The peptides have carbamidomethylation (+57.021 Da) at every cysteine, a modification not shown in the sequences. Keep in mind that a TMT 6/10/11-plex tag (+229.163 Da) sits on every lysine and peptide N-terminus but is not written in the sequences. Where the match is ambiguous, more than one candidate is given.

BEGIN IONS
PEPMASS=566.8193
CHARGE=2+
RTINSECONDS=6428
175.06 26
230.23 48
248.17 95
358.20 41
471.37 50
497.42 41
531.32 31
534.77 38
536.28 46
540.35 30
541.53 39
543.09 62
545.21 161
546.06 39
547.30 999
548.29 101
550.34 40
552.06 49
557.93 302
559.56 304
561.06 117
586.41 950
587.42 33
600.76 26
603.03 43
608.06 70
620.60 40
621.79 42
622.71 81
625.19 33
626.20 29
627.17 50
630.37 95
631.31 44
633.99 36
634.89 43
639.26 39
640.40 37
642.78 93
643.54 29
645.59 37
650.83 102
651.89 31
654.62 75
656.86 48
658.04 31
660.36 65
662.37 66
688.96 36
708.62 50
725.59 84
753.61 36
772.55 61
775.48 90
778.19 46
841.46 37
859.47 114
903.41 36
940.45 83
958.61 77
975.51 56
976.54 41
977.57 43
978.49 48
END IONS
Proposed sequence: QLDWSVR - 99%
Chemical formula: C48[13C]4H82N13[15N]O14
Calculated mass: 1131.6239 Da
Precursor error: +0.1 ppm
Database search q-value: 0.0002
Protein: Ceramide synthase 5 (Cers5, Q9D6K9)
Residues whose order the peaks leave open: none
Marked peaks:
b1	358.20
b2	471.37
y4	547.30
y4 isotope	548.29
prec-H2O^2	557.93
b3	586.41
b3 isotope	587.42
y5	662.37
b4	772.55
y6	775.48
b5-H2O	841.46
b5	859.47
b6-H2O	940.45
b6	958.61

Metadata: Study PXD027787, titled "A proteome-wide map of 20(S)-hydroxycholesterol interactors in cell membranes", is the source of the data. Taxon: Mus musculus. Sample conditions: strain: NIH3T3; material: cell lysate; extract: biotinylated 20(S)-hydroxycholesterol probe pulldown; method: TMT6plex labelling, real-time search. The protease here was trypsin. Precursors were fragmented using CID. The fragment scans are low resolution (about ±0.5 m/z).